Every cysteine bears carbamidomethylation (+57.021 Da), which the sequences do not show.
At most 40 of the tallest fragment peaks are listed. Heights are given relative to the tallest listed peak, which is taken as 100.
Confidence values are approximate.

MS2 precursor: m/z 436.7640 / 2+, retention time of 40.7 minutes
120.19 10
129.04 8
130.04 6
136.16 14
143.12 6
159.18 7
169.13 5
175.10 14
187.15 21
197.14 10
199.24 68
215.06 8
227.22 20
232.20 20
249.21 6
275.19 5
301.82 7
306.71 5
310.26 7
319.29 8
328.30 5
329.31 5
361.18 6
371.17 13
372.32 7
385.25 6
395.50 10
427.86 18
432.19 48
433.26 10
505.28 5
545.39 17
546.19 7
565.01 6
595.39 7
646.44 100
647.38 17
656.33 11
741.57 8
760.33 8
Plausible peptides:
#1 LLTLAEGR: 99%
Mods: none
Theoretical neutral mass: 871.5127 Da
Precursor error: +0.8 ppm
Explained intensity: 63%
Backbone bonds with an ion: 6 of 7
Observed mass: 871.513 Da
Order not shown by the fragments: none
Peak identities: 175.10 -> y(1), 199.24 -> a(2), 227.22 -> b(2), 232.20 -> y(2), 310.26 -> b(3)-H2O, 328.30 -> b(3), 361.18 -> y(3), 427.86 -> precursor-H2O++, 432.19 -> y(4), 433.26 -> y(4) isotope, 545.39 -> y(5), 646.44 -> y(6), 647.38 -> y(6) isotope, 741.57 -> y(7)-H2O

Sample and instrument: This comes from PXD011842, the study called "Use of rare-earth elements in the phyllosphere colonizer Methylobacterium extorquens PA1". This one is from Methylorubrum extorquens PA1. Conditions of this sample: strain: PA1; material: bacterial cells; setting: in planta (Arabidopsis thaliana phyllosphere). The sample was digested using trypsin. Fragment spectra were generated by HCD and measured on Orbitrap Fusion. Fragment masses are of low resolution, good to about 0.5 m/z.